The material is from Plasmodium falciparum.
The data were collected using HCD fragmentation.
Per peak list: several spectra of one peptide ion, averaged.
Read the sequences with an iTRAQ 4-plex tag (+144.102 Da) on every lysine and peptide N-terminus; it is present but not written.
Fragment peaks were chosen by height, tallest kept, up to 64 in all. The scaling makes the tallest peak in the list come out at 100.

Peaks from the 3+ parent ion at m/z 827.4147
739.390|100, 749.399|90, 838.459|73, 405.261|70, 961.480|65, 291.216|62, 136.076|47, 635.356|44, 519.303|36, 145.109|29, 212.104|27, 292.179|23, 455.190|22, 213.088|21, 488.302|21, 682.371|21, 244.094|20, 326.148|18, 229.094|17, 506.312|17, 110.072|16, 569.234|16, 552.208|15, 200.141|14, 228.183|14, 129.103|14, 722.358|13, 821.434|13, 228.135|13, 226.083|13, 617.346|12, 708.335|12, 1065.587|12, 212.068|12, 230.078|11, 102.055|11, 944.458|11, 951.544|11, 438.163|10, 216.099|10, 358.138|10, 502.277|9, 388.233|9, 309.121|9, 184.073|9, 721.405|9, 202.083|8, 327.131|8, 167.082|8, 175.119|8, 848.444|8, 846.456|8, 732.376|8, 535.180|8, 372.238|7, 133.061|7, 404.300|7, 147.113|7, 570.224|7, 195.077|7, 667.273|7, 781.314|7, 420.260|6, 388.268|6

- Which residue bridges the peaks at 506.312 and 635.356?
  For a gap of 129.044, the match is glutamate (E), with residue mass 129.043.

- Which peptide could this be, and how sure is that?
  FLTENPDPNNENIVGYNNK, probability 99%

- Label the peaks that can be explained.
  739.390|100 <y5>, 749.399|90 <b5>, 838.459|73 <y6>, 405.261|70 <b2>, 961.480|65 <b7>, 291.216|62 <y1>, 136.076|47 <immonium Y>, 635.356|44 <b4>, 519.303|36 <y3>, 145.109|29 <cleaved tag>, 212.104|27 <int. NP>, 292.179|23 <b1>, 455.190|22 <int. PNNE>, 213.088|21 <int. PD>, 488.302|21 <b3-H2O>, 682.371|21 <y4>, 244.094|20 <int. EN>, 326.148|18 <int. PNN>, 229.094|17 <int. NN>, 506.312|17 <b3>, 110.072|16 <unassigned>, 569.234|16 <int. PNNEN>, 552.208|15 <unassigned>, 200.141|14 <int. NI-CO>, 228.183|14 <unassigned>, 129.103|14 <unassigned>, 722.358|13 <y5-NH3>, 821.434|13 <unassigned>, 228.135|13 <int. NI>, 226.083|13 <int. EN-H2O>, 617.346|12 <b4-H2O>, 708.335|12 <unassigned>, 1065.587|12 <y8>, 212.068|12 <unassigned>, 230.078|11 <unassigned>, 102.055|11 <immonium E>, 944.458|11 <b7-NH3>, 951.544|11 <y7>, 438.163|10 <unassigned>, 216.099|10 <int. EN-CO>, 358.138|10 <int. NNE>, 502.277|9 <y3-NH3>, 388.233|9 <y2-NH3>, 309.121|9 <unassigned>, 184.073|9 <unassigned>, 721.405|9 <a5>, 202.083|8 <unassigned>, 327.131|8 <int. NPD>, 167.082|8 <unassigned>, 175.119|8 <unassigned>, 848.444|8 <unassigned>, 846.456|8 <b6>, 732.376|8 <b5-NH3>, 535.180|8 <unassigned>, 372.238|7 <unassigned>, 133.061|7 <unassigned>, 404.300|7 <unassigned>, 147.113|7 <unassigned>, 570.224|7 <unassigned>, 195.077|7 <unassigned>, 667.273|7 <int. PDPNNE>, 781.314|7 <unassigned>, 420.260|6 <unassigned>, 388.268|6 <unassigned>

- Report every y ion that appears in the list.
  y1, y3, y4, y5, y6, y7 and y8.

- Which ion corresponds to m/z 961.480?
  Peak m/z 961.480 -> b7: the first 7 residues (FLTENPD), charge 1+.

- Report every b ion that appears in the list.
  b1, b2, b3, b4, b5, b6 and b7.